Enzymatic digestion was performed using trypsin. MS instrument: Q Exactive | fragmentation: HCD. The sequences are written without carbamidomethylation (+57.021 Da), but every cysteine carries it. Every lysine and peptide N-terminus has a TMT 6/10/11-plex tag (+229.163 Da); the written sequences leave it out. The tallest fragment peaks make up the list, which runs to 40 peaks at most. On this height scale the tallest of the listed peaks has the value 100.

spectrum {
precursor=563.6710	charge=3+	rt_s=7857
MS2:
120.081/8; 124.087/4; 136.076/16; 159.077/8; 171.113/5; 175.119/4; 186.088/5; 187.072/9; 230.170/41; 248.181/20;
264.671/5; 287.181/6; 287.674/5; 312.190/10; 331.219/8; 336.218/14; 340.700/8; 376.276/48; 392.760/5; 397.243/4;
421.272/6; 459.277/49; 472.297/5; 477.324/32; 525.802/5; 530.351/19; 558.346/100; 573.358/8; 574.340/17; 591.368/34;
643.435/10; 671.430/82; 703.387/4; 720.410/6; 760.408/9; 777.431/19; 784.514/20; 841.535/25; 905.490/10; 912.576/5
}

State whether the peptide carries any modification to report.
No modifications to list.

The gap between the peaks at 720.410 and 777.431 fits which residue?
The step is 57.021; glycine (G) has residue mass 57.021 and matches it.

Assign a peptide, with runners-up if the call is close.
  TQVLLGAGENTK 0.99

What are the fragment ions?
b3 = 558.346, b4 = 671.430, b2 = 459.277, y1 = 376.276, whole tag = 230.170, y3 = 591.368, y2 = 477.324, b6 = 841.535, b5 = 784.514, y5 = 777.431, a3 = 530.351, y3-NH3 = 574.340, y7 = 905.490, a4 = 643.435, int(GE) = 187.072, y5-NH3 = 760.408, b1 = 331.219, int(GE-CO) = 159.077, y3-H2O = 573.358, y4 = 720.410, y3-H2O 2+ = 287.181, int(LG) = 171.113, int(GAG) = 186.088, b7 = 912.576, y3-NH3 2+ = 287.674, y4-NH3 = 703.387

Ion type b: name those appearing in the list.
b1, b2, b3, b4, b5, b6 and b7.

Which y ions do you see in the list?
y1, y2, y3, y4, y5 and y7.

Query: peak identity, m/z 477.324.
m/z 477.324: y2, the last 2 residues (TK), charge 1+.

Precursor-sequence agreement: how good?
The m/z calculates to 563.6698, so the error is +2.2 ppm.